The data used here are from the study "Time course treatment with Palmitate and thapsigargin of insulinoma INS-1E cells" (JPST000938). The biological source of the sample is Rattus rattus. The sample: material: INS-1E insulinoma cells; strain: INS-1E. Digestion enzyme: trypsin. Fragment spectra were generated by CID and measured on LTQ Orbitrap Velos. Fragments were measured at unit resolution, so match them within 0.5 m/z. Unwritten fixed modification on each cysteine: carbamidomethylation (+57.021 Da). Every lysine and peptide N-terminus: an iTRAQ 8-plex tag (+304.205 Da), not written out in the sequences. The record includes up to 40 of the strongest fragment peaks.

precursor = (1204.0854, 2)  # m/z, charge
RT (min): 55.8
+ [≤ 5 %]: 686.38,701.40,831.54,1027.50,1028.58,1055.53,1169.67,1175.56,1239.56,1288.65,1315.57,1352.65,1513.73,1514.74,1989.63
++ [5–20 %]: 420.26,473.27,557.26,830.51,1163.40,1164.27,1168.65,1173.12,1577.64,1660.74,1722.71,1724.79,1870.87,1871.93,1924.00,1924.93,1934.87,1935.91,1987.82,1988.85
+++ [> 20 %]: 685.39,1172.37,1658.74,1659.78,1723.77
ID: DHQPCIIFM[Oxidation]DEIDAIGGR - confident
Mods: oxidation on M9
Formula: C96[13C]7H163N28[15N]O33S2
Monoisotopic mass: 2406.1615 Da
Matched intensity: 41%
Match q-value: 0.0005
Protein: 26S proteasome regulatory subunit 10B (Psmc6, A6KDZ6)
Protein positions: 238-255
Observed mass: 2406.156 Da
Residues the ladder does not order: P4-I6, M9-D10, I12-D13, A14-R18
Annotation: b1 = 420.26 | y5 = 473.27 | b2 = 557.26 | b3 = 685.39 | b3 13C = 686.38 | y7 = 701.40 | y8 = 830.51 | y8 13C = 831.54 | a6 = 1027.50 | b6 = 1055.53 | b7 = 1168.65 | b7 13C = 1169.67 | y11 = 1239.56 | b8 = 1315.57 | y12 = 1352.65 | b10 = 1577.64 | y15 = 1722.71 | y15 13C = 1723.77 | b13 = 1934.87 | b13 13C = 1935.91 | y17 or b14-H2O = 1987.82